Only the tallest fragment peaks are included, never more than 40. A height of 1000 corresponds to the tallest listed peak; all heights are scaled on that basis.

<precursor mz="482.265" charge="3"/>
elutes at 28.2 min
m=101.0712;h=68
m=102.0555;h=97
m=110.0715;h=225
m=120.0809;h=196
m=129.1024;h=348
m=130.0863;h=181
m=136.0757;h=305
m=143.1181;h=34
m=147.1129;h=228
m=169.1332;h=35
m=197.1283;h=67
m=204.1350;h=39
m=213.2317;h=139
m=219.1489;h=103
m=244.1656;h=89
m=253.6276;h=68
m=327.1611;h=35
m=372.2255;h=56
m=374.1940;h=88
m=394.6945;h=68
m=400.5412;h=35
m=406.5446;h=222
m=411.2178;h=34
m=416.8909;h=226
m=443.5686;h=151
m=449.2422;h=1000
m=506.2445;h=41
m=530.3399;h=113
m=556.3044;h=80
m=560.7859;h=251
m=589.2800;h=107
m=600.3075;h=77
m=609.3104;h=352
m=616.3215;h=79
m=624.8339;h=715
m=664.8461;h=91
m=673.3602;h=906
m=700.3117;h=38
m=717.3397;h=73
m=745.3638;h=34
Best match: VPHRDFYNIRK (confidence 98%)
PTMs: none
Elemental formula: C66H101N21O16
Bonds covered: 5 of 10
Protein: AMP deaminase 2 (Ampd2, Q9DBT5)
Protein's organism: Mus musculus
Assignments: 110.0715 imm(H) | 120.0809 imm(F) | 129.1024 y1-18 | 130.0863 y1-17 | 136.0757 imm(Y) | 147.1129 y1 | 169.1332 a2 | 197.1283 b2 | 416.8909 y9^3 | 449.2422 y10^3 | 506.2445 b8-18^2 | 530.3399 y4 | 556.3044 y8^2 | 616.3215 y9-17^2 | 624.8339 y9^2 | 664.8461 y10-17^2 | 673.3602 y10^2

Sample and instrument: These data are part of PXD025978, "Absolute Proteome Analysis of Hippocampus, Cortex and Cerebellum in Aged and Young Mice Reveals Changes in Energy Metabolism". Species of origin: Mus musculus. Sample details: strain: C57BL/10J; extract: SDS lysate, MED FASP LysC and trypsin digest. The enzyme used for digestion was trypsin. Peptides were fragmented with HCD and the spectra were recorded on Q Exactive HF.